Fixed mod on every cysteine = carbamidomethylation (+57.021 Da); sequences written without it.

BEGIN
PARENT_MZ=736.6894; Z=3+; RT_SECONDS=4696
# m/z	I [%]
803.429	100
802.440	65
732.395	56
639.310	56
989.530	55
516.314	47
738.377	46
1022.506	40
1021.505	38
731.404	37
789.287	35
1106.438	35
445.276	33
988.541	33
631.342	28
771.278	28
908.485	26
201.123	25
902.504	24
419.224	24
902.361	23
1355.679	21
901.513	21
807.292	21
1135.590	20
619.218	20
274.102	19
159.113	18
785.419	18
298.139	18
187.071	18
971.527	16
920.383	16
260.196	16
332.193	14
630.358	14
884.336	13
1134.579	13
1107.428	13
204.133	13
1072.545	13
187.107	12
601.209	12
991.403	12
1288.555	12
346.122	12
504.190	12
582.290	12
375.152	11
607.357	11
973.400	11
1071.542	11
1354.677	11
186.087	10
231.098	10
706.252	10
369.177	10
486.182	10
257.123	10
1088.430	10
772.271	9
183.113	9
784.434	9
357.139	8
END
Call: SGETEDSTIADISVATNAGQIK as its M+1 isotope (confidence 60%) / SGETEDSTIADISVATN[Deamidated]AGQIK (confidence 20%)
The extra dalton could be deamidation or an isotope peak.
Observed mass: 2207.046 Da (M+1 peak)
Annotated peaks, assuming the first: 260.196 [y2], 445.276 [y4], 516.314 [y5], 630.358 [y6], 731.404 [y7], 802.440 [y8], 901.513 [y9], 988.541 [y10], 274.102 [b3], 375.152 [b4], 504.190 [b5], 619.218 [b6], 706.252 [b7], 807.292 [b8], 920.383 [b9], 991.403 [b10], 1106.438 [b11], 784.434 [y8-H2O], 785.419 [y8-NH3], 971.527 [y10-NH3], 357.139 [b4-H2O], 486.182 [b5-H2O], 601.209 [b6-H2O], 789.287 [b8-H2O], 902.361 [b9-H2O], 973.400 [b10-H2O], 1088.430 [b11-H2O], 1288.555 [b13-H2O], 159.113 [internal SV-CO], 183.113 [internal IS-H2O], 186.087 [internal NA], 187.071 [internal GE], 187.107 [internal SV], 201.123 [internal IS], 231.098 [internal ET], 257.123 [internal AGQ], 346.122 [internal TED]

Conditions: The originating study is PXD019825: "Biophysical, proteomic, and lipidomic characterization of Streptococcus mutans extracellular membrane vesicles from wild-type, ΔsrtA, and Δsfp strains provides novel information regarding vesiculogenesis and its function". The sample analysed here came from Streptococcus mutans serotype C. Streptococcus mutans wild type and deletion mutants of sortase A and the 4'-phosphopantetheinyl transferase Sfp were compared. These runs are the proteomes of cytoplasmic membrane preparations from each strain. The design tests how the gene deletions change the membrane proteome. The sample: material: cytoplasmic membrane; medium: Terleckyj defined medium; genotype: wild type. Cleaved with trypsin. The data come from Q Exactive HF.